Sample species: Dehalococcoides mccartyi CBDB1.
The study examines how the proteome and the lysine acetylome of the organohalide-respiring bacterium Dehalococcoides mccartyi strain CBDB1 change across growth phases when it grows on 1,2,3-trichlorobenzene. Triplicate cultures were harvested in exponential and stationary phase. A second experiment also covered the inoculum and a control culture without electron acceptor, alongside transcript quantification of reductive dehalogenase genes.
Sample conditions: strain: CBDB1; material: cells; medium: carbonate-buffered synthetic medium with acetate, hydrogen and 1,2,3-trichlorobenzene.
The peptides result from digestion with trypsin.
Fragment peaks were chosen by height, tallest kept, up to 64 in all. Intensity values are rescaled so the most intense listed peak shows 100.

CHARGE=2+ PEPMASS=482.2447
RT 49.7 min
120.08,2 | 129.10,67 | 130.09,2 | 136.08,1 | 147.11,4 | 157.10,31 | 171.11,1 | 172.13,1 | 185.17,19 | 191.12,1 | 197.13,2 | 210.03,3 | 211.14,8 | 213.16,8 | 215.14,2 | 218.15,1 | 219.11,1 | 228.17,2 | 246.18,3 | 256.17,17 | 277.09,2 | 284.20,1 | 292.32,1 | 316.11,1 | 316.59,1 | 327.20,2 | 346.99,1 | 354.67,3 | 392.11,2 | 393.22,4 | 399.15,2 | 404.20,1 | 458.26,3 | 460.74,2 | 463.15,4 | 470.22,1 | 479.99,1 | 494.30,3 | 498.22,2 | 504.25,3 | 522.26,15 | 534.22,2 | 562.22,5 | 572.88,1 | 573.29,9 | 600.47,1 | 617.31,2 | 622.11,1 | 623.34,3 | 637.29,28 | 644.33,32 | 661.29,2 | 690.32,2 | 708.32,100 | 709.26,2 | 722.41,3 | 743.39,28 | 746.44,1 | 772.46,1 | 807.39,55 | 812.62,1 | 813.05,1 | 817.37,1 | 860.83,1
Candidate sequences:
#1 (+43.01)-IVADEM(+15.99)VK (0.80)
Assigned peaks:
120.08,2 unassigned | 129.10,67 a1 | 130.09,2 y1-NH3 | 136.08,1 unassigned | 147.11,4 y1 | 157.10,31 b1 | 171.11,1 VA internal | 172.13,1 unassigned | 185.17,19 unassigned | 191.12,1 unassigned | 197.13,2 unassigned | 210.03,3 unassigned | 211.14,8 unassigned | 213.16,8 unassigned | 215.14,2 unassigned | 218.15,1 unassigned | 219.11,1 unassigned | 228.17,2 a2 | 246.18,3 y2 | 256.17,17 b2 | 277.09,2 EM(+15.99) internal | 284.20,1 unassigned | 292.32,1 unassigned | 316.11,1 ADE internal | 316.59,1 unassigned | 327.20,2 b3 | 346.99,1 unassigned | 354.67,3 y6^2+ | 392.11,2 DEM(+15.99) internal | 393.22,4 y3 | 399.15,2 unassigned | 404.20,1 y7^2+ | 458.26,3 y4-CH4SO | 460.74,2 unassigned | 463.15,4 ADEM(+15.99) internal | 470.22,1 unassigned | 479.99,1 unassigned | 494.30,3 unassigned | 498.22,2 unassigned | 504.25,3 y4-H2O | 522.26,15 y4 | 534.22,2 unassigned | 562.22,5 unassigned | 572.88,1 unassigned | 573.29,9 y5-CH4SO | 600.47,1 unassigned | 617.31,2 unassigned | 622.11,1 unassigned | 623.34,3 unassigned | 637.29,28 y5 | 644.33,32 y6-CH4SO | 661.29,2 unassigned | 690.32,2 y6-H2O | 708.32,100 y6 | 709.26,2 unassigned | 722.41,3 unassigned | 743.39,28 y7-CH4SO | 746.44,1 unassigned | 772.46,1 unassigned | 807.39,55 y7 | 812.62,1 unassigned | 813.05,1 unassigned | 817.37,1 b7 | 860.83,1 unassigned